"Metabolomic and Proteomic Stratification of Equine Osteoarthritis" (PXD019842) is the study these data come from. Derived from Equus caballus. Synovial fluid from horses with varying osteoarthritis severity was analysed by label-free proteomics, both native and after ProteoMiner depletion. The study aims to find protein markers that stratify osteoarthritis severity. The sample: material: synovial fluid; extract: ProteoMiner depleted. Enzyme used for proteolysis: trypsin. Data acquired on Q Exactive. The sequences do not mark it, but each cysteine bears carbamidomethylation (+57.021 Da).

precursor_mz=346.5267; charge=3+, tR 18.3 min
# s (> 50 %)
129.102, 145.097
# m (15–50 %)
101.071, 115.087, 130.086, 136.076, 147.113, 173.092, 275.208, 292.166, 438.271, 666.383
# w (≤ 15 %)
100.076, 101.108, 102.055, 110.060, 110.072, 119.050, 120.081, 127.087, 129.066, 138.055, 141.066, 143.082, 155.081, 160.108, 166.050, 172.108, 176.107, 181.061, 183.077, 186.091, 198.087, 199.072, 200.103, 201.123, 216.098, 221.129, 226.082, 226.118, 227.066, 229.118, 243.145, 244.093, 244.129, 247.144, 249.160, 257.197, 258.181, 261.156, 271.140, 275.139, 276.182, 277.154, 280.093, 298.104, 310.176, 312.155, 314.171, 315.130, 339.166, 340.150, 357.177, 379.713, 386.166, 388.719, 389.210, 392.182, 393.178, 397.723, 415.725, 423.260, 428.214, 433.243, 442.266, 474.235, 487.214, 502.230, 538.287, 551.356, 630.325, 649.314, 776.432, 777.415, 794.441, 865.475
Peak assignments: 101.108 a1; 102.055 Imm-E; 120.081 Imm-F; 129.102 b2^2; 130.086 y1-NH3; 147.113 y1; 244.129 y2-H2O; 257.197 b2; 379.713 b7-H2O^2; 388.719 b7^2; 776.432 b7
Peptide call: KKFGVESDK (30%) / DLYEKNKK (20%)
Measured neutral mass: 1036.558 Da